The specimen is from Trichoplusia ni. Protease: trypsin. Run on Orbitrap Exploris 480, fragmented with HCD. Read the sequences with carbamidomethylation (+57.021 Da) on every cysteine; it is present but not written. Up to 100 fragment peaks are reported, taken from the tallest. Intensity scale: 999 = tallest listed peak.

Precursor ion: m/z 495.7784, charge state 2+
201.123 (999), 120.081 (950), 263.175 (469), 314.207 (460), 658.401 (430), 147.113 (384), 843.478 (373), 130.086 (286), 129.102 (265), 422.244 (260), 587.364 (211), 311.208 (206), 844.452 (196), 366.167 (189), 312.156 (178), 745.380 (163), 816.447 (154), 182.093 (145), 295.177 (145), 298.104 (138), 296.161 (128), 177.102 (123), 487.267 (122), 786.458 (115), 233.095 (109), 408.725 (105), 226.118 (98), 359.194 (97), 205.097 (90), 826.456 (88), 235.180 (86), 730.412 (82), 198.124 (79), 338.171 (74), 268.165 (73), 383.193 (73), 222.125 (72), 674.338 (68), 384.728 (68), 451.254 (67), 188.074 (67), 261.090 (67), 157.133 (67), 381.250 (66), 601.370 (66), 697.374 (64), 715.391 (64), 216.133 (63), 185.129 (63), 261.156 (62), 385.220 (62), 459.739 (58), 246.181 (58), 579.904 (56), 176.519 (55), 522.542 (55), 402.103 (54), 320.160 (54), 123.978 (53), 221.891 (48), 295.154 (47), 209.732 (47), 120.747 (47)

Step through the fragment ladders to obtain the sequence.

With a charge of 2+, the precursor at m/z 495.7784 amounts to 989.542 Da as a neutral molecule.

Take water plus a proton (19.018) as the start and read the y series from the C-terminus:
y1 147.113: +128.095 = K
y2 246.181: +99.068 = V
y(n) 587.364: +341.183 = a gap, left open
y(n) 658.401: +71.037 = A
y(n) 786.458: +128.057 = Q
y(n) 843.478: +57.020 = G
From the last y ion to the whole peptide (MH+): 147.07 = F

With a proton (1.007) as the starting point, the b ladder from the N-terminus reads:
b2 205.097: +204.090 = possibly F + G
b(n) 674.338: +469.241 = a gap, left open
b(n) 745.380: +71.042 = A
From the last b ion up to MH+ less water: 227.16 = possibly K + V

Given the precursor mass, the b ion at 674.338 and the y ion at 587.364 break bonds that are 270.15 apart: possibly N + R

Partial sequence: FGQA(270.15 Da)AVK.

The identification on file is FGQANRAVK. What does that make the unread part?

270.15 = NR (calculated 270.144)
Peptide mass: 989.541 Da (calculated).

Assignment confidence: 99%
Peak assignments:
120.081 → immonium F
129.102 → y1-H2O
130.086 → y1-NH3
147.113 → y1
177.102 → a2
205.097 → b2
246.181 → y2
385.220 → y7-NH3++
422.244 → y8++
487.267 → parent-NH3++
587.364 → y5
658.401 → y6
674.338 → b6
745.380 → b7
786.458 → y7
826.456 → y8-NH3
843.478 → y8